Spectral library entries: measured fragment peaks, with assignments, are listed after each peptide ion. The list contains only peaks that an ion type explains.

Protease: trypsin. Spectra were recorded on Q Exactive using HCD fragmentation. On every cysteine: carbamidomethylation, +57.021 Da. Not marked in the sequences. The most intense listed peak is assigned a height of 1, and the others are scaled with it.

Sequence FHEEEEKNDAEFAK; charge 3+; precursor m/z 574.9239
120.081 : 0.54 [imm F]
129.102 : 0.85 [y1-H2O]
130.086 : 0.26 [y1-NH3]
147.113 : 0.39 [y1]
200.139 : 0.05 [y2-H2O]
201.087 : 0.04 [AE internal]
218.150 : 0.26 [y2]
230.077 : 0.06 [ND internal]
231.097 : 0.05 [EE-CO internal]
241.082 : 0.10 [EE-H2O internal]
257.139 : 0.31 [a2]
259.092 : 0.07 [EE internal]
267.108 : 0.12 [HE internal]
285.134 : 1.00 [b2]
301.114 : 0.05 [NDA internal]
316.113 : 0.06 [DAE internal]
348.155 : 0.05 [AEF internal]
365.218 : 0.26 [y3]
370.124 : 0.04 [EEE-H2O internal]
388.134 : 0.05 [EEE internal]
414.177 : 0.20 [b3]
430.157 : 0.07 [NDAE internal]
461.735 : 0.09 [y8 2+]
476.252 : 0.04 [y4-H2O]
494.260 : 0.08 [y4]
517.251 : 0.07 [y9-H2O 2+]
525.192 : 0.07 [HEEE internal]
525.902 : 0.31 [y13 3+]
526.235 : 0.37 [y13 3+ isotope]
543.219 : 0.10 [b4]
565.298 : 0.20 [y5]
569.252 : 0.09 [precursor-NH3 3+]
579.738 : 0.05 [b9 2+]
580.239 : 0.05 [b9 2+ isotope]
581.771 : 0.04 [y10-H2O 2+]
582.273 : 0.04 [y10-H2O 2+ isotope]
606.744 : 0.03 [b10-NH3 2+]
615.257 : 0.05 [b10 2+]
655.299 : 0.04 [y11 2+]
671.262 : 0.06 [b11-NH3 2+]
672.262 : 0.18 [b5]
679.778 : 0.08 [b11 2+]
680.325 : 0.21 [y6]
710.815 : 0.13 [y12-H2O 2+]
711.312 : 0.17 [y12-NH3 2+]
719.819 : 0.17 [y12 2+]
773.309 : 0.04 [a6]
777.342 : 0.05 [y7-NH3]
788.349 : 0.07 [y13 2+]
794.367 : 0.39 [y7]
801.303 : 0.15 [b6]
922.463 : 0.06 [y8]
Match probability: 0.99

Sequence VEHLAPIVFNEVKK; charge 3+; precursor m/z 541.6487
120.081 : 0.99 [imm F]
129.102 : 0.99 [y1-H2O]
130.086 : 0.16 [y1-NH3]
141.102 : 0.10 [AP-CO internal]
147.113 : 0.32 [y1]
169.097 : 0.10 [AP internal]
183.149 : 0.16 [PI-CO internal]
201.123 : 0.50 [a2]
211.144 : 0.07 [PI internal]
223.155 : 0.08 [HL-CO internal]
228.170 : 0.13 [VK internal]
229.118 : 0.19 [b2]
244.093 : 0.20 [NE internal]
251.150 : 0.22 [HL internal]
257.197 : 0.09 [y2-H2O]
262.119 : 0.21 [FN internal]
275.208 : 0.38 [y2]
322.187 : 0.15 [HLA internal]
324.179 : 0.51 [b6 2+]
343.161 : 0.17 [NEV internal]
366.177 : 0.46 [b3]
374.276 : 0.17 [y3]
380.193 : 0.08 [EHL internal]
382.719 : 0.19 [y6 2+]
391.161 : 0.27 [FNE internal]
451.231 : 0.15 [EHLA internal]
451.267 : 0.07 [a4]
465.610 : 0.08 [y12 3+]
479.262 : 0.31 [b4]
490.230 : 0.20 [VFNE internal]
503.319 : 0.15 [y4]
522.302 : 0.08 [a5]
537.322 : 0.11 [y9 2+]
550.299 : 1.00 [b5]
600.332 : 0.08 [y5-NH3]
617.362 : 0.50 [y5]
647.351 : 0.28 [b6]
732.443 : 0.08 [a7]
747.403 : 0.10 [y6-NH3]
760.435 : 0.56 [b7]
764.429 : 0.85 [y6]
859.504 : 0.19 [b8]
863.498 : 0.41 [y7]
1073.636 : 0.08 [y9]
Match probability: 0.99

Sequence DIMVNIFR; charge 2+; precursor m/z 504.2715
72.081 : 0.06 [imm V]
86.097 : 0.24 [imm L/I]
87.056 : 0.01 [imm N]
88.040 : 0.04 [a1]
104.053 : 0.22 [imm M]
112.087 : 0.01 [imm R-NH3]
120.081 : 0.05 [imm F]
158.092 : 0.02 [y1-NH3]
175.119 : 0.11 [y1]
200.139 : 0.03 [NI-CO internal]
201.123 : 1.00 [a2]
203.121 : 0.13 [MV-CO internal]
214.118 : 0.03 [VN internal]
228.134 : 0.02 [NI internal]
229.118 : 0.27 [b2]
231.115 : 0.04 [MV internal]
305.160 : 0.05 [y2-NH3]
322.187 : 0.04 [y2]
327.203 : 0.01 [VNI internal]
345.158 : 0.06 [MVN internal]
360.158 : 0.04 [b3]
435.271 : 0.03 [y3]
532.287 : 0.02 [y4-NH3]
549.313 : 0.20 [y4]
648.381 : 0.21 [y5]
762.395 : 0.01 [y6-NH3]
779.421 : 0.30 [y6]
Match probability: 0.99